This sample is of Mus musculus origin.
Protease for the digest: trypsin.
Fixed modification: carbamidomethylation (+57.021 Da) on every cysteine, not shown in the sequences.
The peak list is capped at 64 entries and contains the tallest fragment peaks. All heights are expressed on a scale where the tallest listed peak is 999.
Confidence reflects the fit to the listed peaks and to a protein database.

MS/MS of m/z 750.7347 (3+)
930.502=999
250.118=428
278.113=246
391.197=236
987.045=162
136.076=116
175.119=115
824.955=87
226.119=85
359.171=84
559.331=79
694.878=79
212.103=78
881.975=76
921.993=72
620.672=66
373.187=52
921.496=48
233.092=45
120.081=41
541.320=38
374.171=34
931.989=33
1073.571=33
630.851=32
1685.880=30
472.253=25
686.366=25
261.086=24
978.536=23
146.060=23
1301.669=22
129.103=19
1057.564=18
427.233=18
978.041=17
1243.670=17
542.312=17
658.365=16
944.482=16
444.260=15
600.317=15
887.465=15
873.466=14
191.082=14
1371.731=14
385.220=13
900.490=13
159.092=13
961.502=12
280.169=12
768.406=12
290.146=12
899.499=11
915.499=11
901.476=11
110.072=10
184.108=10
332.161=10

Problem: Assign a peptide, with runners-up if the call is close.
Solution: NYLPNFIQSVLSSIDLRDR
How sure: very high

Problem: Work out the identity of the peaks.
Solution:
- imm. F, 120.081
- imm. Y, 136.076
- y1+, 175.119
- internal PN-CO, 184.108
- internal PN, 212.103
- a2+, 250.118
- b2-NH3+, 261.086
- b2+, 278.113
- y4++, 280.169
- y2+, 290.146
- internal PNF, 359.171
- b3-H2O+, 373.187
- b3-NH3+, 374.171
- y6-H2O++, 385.220
- b3+, 391.197
- y8-H2O++, 472.253
- y4-H2O+, 541.320
- y4+, 559.331
- internal PNFIQ, 600.317
- y16+++, 620.672
- y11++, 630.851
- y17+++, 658.365
- y12-NH3++, 686.366
- y12++, 694.878
- y14++, 824.955
- y15-NH3++, 873.466
- y15++, 881.975
- y16-H2O++, 921.496
- y16-NH3++, 921.993
- y16++, 930.502
- y8-NH3+, 944.482
- y8+, 961.502
- y17-H2O++, 978.041
- y17-NH3++, 978.536
- y17++, 987.045
- y9-NH3+, 1057.564
- y11-NH3+, 1243.670
- y12-NH3+, 1371.731